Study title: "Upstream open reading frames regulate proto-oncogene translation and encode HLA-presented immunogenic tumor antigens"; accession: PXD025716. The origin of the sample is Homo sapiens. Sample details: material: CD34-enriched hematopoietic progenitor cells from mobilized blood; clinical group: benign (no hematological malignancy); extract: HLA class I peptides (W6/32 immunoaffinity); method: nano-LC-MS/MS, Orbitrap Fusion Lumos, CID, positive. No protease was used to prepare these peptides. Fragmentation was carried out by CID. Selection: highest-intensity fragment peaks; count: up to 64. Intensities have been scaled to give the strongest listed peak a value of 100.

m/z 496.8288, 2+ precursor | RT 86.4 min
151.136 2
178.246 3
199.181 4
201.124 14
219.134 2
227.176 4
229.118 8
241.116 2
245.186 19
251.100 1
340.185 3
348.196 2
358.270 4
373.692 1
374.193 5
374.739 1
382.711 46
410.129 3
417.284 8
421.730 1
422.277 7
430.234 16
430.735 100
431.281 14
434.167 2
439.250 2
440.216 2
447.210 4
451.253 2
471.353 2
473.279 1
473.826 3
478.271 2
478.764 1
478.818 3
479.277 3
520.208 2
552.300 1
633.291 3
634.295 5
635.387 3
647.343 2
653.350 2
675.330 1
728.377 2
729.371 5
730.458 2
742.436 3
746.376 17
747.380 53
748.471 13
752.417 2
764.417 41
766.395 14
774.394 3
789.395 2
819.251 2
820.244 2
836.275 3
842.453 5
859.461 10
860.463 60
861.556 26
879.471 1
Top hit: GLLHLTLLL
Match probability: 0.35
Close rivals: GHKRRLII (confidence 0.25); LLTGHILIL (confidence 0.05); other (confidence 0.35)
More than one peptide fits the precursor and some of the fragments.
Precursor neutral mass: 991.643 Da
Identified fragments, taking the likeliest candidate:
151.136 2 unknown
178.246 3 unknown
199.181 4 unknown
201.124 14 unknown
219.134 2 unknown
227.176 4 y2-H2O+
229.118 8 unknown
241.116 2 unknown
245.186 19 y2+
251.100 1 unknown
340.185 3 unknown
348.196 2 unknown
358.270 4 y3+
373.692 1 unknown
374.193 5 unknown
374.739 1 b7++
382.711 46 unknown
410.129 3 unknown
417.284 8 unknown
421.730 1 unknown
422.277 7 b8-H2O++
430.234 16 unknown
430.735 100 unknown
431.281 14 b8++
434.167 2 unknown
439.250 2 unknown
440.216 2 unknown
447.210 4 unknown
451.253 2 unknown
471.353 2 unknown
473.279 1 unknown
473.826 3 unknown
478.271 2 unknown
478.764 1 unknown
478.818 3 unknown
479.277 3 unknown
520.208 2 unknown
552.300 1 unknown
633.291 3 unknown
634.295 5 unknown
635.387 3 b6+
647.343 2 unknown
653.350 2 unknown
675.330 1 unknown
728.377 2 unknown
729.371 5 unknown
730.458 2 b7-H2O+
742.436 3 unknown
746.376 17 unknown
747.380 53 unknown
748.471 13 b7+
752.417 2 unknown
764.417 41 unknown
766.395 14 unknown
774.394 3 unknown
789.395 2 unknown
819.251 2 unknown
820.244 2 unknown
836.275 3 unknown
842.453 5 unknown
859.461 10 unknown
860.463 60 unknown
861.556 26 b8+
879.471 1 unknown